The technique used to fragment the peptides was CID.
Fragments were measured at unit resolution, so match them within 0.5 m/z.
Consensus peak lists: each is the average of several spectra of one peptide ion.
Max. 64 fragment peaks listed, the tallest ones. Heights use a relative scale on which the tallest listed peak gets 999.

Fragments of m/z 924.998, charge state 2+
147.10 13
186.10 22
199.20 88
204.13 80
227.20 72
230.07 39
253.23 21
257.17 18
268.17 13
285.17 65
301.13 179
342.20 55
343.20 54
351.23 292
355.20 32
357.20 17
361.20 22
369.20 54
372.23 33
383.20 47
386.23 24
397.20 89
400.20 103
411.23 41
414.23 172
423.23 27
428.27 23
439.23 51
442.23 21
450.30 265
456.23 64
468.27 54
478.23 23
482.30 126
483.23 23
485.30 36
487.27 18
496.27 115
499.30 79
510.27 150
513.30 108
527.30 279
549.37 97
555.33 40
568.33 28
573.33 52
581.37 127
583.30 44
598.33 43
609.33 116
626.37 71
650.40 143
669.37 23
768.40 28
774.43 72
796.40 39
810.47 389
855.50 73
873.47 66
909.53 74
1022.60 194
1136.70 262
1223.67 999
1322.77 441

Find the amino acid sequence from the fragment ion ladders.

Taking the precursor at m/z 924.998 with its charge of 2+, we get a neutral mass of 1847.981 Da.

From a start of water plus a proton (19.018), the y ions read from the C-terminal end:
y1 147.10: +128.08 = K/Q
y2 204.13: +57.03 = G
y3 351.23: +147.10 = F
y4 450.30: +99.07 = V
y5 549.37: +99.07 = V
y6 650.40: +101.03 = T
y ion 810.47: +160.07 = possibly C + G (order not shown)
y ion 1022.60: +212.13 = possibly D + P, or L/I + V (order not shown)
y ion 1136.70: +114.10 = N
y ion 1223.67: +86.97 = S
y ion 1322.77: +99.10 = V
Between the last y ion and the whole peptide (MH+): 526.22 = residues not identified by this step

Series: b; read from: N-terminus; start: a proton (1.007):
b2 227.20: +226.19 = possibly E + P, or L/I + L/I (order not shown)
b3 342.20: +115.00 = D
b4 456.23: +114.03 = N
b5 527.30: +71.07 = A
b6 626.37: +99.07 = V

Sequence with mass gaps: {226.19}DNAVSN{212.13}{160.07}TVVFG(K/Q).

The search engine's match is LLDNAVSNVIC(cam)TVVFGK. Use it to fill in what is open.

LL weighs 226.168, for the gap of 226.19.
VI weighs 212.152, for the gap of 212.13.
C(cam) weighs 160.031, for the gap of 160.07.
Calculated mass 1847.982 Da; observed 1847.981 Da.

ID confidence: 0.99
Fragment ions: y1 +K at 147.10, y2 +G at 204.13, y3 +F at 351.23, y4 +V at 450.30, y5 +V at 549.37, y6 +T at 650.40, y7 +C(cam) at 810.47, y9 +VI at 1022.60, y10 +N at 1136.70, y11 +S at 1223.67, y12 +V at 1322.77, b2 +LL at 227.20, b3 +D at 342.20, b4 +N at 456.23, b5 +A at 527.30, b6 +V at 626.37, y2-H2O at 186.10, b4-NH3 at 439.23, b5-NH3 at 510.27, b6-NH3 at 609.33, b9-NH3 at 909.53, a2 at 199.20, a4 at 428.27, a5 at 499.30, a6 at 598.33